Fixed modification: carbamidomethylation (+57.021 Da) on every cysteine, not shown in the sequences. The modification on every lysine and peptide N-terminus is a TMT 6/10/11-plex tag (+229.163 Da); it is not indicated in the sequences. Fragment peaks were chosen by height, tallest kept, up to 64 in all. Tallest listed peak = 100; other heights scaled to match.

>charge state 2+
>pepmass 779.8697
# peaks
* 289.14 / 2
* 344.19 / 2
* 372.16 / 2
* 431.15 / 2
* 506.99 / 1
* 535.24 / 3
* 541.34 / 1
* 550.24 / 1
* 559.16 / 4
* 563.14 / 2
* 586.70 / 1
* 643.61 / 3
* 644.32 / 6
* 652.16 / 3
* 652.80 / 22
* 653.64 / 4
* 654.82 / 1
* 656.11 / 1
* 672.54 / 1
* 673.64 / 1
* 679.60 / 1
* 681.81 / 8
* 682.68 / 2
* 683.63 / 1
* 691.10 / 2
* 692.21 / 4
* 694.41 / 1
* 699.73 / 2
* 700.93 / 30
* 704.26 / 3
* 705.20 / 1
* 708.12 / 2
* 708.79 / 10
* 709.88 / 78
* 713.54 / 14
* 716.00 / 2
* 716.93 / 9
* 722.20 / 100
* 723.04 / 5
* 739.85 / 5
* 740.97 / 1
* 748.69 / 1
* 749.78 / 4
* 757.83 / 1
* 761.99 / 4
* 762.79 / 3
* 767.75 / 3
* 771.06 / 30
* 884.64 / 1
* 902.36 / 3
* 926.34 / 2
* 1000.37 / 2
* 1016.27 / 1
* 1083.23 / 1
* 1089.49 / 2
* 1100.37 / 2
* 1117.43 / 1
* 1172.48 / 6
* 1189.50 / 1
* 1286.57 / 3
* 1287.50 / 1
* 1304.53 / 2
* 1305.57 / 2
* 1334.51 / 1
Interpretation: no confident match

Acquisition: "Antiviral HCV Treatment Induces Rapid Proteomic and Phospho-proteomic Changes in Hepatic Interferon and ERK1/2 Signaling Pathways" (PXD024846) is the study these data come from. Sample: Homo sapiens. MS instrument: Orbitrap Fusion. Expect fragment mass errors of up to 0.5 m/z.